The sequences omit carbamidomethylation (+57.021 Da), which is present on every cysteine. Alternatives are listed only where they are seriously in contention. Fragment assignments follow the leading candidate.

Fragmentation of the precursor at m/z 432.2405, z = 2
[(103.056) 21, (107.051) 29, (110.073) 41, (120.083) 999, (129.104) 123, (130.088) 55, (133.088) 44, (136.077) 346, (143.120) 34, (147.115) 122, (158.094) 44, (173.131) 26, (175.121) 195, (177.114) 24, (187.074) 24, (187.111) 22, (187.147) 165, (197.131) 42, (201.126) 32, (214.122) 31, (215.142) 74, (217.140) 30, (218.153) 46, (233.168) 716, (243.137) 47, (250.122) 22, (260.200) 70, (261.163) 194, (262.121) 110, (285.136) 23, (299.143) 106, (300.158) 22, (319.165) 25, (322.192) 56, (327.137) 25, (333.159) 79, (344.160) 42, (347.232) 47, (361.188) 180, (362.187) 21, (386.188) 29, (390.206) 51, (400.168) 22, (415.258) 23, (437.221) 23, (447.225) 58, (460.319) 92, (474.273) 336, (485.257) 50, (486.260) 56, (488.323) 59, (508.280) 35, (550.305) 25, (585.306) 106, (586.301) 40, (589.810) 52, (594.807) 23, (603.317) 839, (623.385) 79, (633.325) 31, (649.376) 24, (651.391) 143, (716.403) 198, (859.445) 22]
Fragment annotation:
- y1 +R, 175.12
- y3 +GE, 361.19
- y4 +I, 474.27
- y5 +E, 603.32
- y6 +L, 716.40
- b2 +FL, 261.16
- b3 +E, 390.21
- y1-NH3, 158.09
- y3-NH3, 344.16
- y5-H2O, 585.31
- a2, 233.17
- int GE, 187.07
- int LE-CO, 215.14
- int LE, 243.14
- int EIG, 300.16
- imm. F, 120.08
Leading candidate: FLEIGER
How sure: 0.98
Elemental formula: C39H62N10O12
Error: +13.4 ppm
Protein: Dipeptidase PepV (pepV, A0AAW9K5N3)
Neutral mass: 862.466 Da
Order not shown by the fragments: G5-E6

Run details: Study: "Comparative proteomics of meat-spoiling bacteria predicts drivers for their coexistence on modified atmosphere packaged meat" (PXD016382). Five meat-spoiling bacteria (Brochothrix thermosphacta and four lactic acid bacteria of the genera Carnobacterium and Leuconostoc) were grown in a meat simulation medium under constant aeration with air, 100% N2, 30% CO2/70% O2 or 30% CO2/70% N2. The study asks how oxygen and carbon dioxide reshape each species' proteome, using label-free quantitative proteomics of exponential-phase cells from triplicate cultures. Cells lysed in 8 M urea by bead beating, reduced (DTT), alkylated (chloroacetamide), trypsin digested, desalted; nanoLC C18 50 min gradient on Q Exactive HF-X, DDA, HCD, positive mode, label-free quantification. Sample conditions: material: bacterial cells; medium: meat simulation medium; time: exponential growth phase. The protease here was trypsin. Recorded with HCD fragmentation (instrument: Q Exactive HF-X).